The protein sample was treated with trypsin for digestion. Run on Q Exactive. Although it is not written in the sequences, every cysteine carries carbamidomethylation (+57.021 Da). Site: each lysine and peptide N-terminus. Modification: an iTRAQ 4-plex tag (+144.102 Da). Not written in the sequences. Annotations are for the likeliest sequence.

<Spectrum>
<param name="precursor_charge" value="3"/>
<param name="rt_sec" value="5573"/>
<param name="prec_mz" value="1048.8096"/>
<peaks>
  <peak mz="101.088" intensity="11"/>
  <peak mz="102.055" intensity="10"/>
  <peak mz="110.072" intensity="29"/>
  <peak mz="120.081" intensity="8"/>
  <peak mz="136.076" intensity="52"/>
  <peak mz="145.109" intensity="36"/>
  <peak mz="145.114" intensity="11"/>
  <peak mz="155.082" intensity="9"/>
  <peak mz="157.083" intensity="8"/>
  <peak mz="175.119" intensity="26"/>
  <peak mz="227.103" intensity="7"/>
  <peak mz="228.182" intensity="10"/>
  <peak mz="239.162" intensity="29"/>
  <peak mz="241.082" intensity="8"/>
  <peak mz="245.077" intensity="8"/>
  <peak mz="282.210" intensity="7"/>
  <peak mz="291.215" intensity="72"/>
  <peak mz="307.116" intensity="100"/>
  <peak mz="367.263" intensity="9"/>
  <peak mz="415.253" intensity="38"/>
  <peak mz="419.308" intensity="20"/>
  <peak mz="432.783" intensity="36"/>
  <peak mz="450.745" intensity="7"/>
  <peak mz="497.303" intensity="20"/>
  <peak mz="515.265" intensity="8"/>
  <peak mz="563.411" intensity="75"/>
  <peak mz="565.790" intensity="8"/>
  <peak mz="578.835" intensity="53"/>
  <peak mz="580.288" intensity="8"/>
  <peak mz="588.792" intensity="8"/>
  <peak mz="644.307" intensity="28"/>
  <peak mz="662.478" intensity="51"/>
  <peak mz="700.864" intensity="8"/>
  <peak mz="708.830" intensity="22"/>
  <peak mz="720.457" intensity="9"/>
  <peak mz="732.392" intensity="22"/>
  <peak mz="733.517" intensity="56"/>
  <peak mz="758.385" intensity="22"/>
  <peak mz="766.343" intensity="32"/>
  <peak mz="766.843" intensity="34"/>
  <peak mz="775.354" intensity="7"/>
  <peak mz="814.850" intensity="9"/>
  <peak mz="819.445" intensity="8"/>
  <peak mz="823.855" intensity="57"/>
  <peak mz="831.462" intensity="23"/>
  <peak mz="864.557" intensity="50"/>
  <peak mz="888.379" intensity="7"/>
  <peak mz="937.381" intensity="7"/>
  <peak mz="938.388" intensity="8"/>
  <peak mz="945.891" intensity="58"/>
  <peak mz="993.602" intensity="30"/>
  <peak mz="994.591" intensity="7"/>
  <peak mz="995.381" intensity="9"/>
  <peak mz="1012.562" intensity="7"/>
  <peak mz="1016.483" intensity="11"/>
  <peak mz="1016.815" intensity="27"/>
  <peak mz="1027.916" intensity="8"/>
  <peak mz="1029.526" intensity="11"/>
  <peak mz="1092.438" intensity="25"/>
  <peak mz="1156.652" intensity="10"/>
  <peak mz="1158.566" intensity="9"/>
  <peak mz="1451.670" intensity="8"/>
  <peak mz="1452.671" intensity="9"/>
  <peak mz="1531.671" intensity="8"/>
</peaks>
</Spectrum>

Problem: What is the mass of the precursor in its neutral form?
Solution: Neutral mass = 3 × (m/z − 1.00728) = 3143.407 Da.

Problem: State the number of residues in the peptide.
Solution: Length: 22 residues.

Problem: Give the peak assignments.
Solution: y1 (291.215) | y2 (563.411) | y2^2+ (282.210) | y3 (662.478) | y4 (733.517) | y4^2+ (367.263) | y5 (864.557) | y5^2+ (432.783) | y6 (993.602) | y6^2+ (497.303) | y7^2+ (578.835) | y9^2+ (700.864) | y10^2+ (758.385) | b2 (415.253) | b5 (732.392) | b6 (831.462) | b7-H3PO4^2+ (450.745) | b8-H3PO4 (1029.526) | b8-H3PO4^2+ (515.265) | b9-H3PO4 (1158.566) | b10-H3PO4^2+ (644.307) | b11-H3PO4^2+ (708.830) | b12-H3PO4 (1531.671) | b12-H3PO4^2+ (766.343) | b13-H3PO4^2+ (823.855) | b14-H3PO4^2+ (888.379) | b15-H3PO4^2+ (945.891) | internal PG (155.082) | internal ED (245.077) | immonium E (102.055) | immonium Y (136.076) | intact tag (145.109) | b12-H3PO4^2+ iso1 (766.843)

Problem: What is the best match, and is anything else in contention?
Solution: NRPGYVS(+79.97)EEEEDDEDYEMAVKK
Probability: 99%

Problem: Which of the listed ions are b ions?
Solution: b2, b5 and b6.